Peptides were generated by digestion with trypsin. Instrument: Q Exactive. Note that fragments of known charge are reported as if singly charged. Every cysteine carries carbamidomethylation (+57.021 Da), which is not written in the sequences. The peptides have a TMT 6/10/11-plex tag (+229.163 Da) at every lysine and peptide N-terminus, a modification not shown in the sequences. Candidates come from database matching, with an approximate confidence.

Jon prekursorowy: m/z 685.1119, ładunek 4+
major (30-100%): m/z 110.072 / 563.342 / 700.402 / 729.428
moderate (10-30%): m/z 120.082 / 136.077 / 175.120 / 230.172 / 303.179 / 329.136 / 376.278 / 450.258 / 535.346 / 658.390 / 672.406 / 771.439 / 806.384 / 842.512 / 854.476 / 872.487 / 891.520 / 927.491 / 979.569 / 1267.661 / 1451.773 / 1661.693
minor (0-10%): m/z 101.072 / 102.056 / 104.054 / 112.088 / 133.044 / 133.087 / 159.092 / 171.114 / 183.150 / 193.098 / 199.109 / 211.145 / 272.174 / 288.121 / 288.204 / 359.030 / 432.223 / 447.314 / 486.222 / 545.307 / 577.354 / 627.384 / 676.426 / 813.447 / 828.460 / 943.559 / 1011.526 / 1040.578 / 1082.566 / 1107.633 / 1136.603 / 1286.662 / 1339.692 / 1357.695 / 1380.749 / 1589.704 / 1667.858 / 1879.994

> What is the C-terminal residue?
It is arginine (R).

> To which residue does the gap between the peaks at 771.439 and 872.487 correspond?
The distance between the peaks is 101.048, which fits the residue mass of threonine (T), 101.048.

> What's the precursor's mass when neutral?
The value is 2736.418 Da, the product of (m/z − 1.00728) and 4.

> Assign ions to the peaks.
101.072 imm(Q), 102.056 imm(E), 110.072 imm(H), 112.088 imm(R-17), 133.044 imm(C(cam)), 136.077 imm(Y), 171.114 internal-GL, 175.120 y1, 199.109 internal-TP, 230.172 intact tag, 288.121 internal-SEA, 303.179 y3, 432.223 y4, 450.258 b2, 486.222 internal-PTSEA, 535.346 a3, 545.307 y5, 563.342 b3, 658.390 y6, 672.406 a4, 700.402 b4, 729.428 y7, 771.439 b5, 842.512 y8, 854.476 b6-18, 872.487 b6, 979.569 y9, 1107.633 y10, 1267.661 y11, 1286.662 b10, 1339.692 b11-18, 1357.695 b11, 1380.749 y12, 1451.773 y13, 1667.858 y15

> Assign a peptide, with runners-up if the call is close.
#1 YGLHATPTSEALCQHLALLEGAR | 99%